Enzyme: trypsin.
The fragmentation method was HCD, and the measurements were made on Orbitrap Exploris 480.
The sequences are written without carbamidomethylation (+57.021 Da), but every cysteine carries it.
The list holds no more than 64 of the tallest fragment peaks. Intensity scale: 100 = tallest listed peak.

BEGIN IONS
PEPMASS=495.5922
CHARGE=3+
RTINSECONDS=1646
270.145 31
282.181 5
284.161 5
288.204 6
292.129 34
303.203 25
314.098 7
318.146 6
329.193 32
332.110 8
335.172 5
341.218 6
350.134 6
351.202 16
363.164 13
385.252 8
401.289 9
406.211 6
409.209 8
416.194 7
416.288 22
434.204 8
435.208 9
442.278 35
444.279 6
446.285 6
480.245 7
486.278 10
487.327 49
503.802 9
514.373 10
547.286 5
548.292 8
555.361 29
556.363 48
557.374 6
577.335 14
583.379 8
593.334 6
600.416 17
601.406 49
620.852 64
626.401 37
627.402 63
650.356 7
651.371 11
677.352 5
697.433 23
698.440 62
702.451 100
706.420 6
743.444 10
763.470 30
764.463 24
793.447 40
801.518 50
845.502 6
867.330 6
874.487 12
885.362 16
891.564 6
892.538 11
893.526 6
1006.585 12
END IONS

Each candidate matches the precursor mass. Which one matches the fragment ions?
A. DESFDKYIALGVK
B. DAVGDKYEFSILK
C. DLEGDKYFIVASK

Option A. Ion types: b and y; matched: 13 for A, 0 for B and 0 for C.

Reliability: 99%
Matched peaks: y3 at 303.203, y4 at 416.288, y5 at 487.327, y6 at 600.416, y7 at 763.470, y8 at 891.564, y8 2+ at 446.285, y9 at 1006.585, y9 2+ at 503.802, y10 2+ at 577.335, y11 2+ at 620.852, b3 at 332.110, b7 at 885.362, y6-NH3 at 583.379, b3-H2O at 314.098, int. ALGV at 341.218, int. SFD at 350.134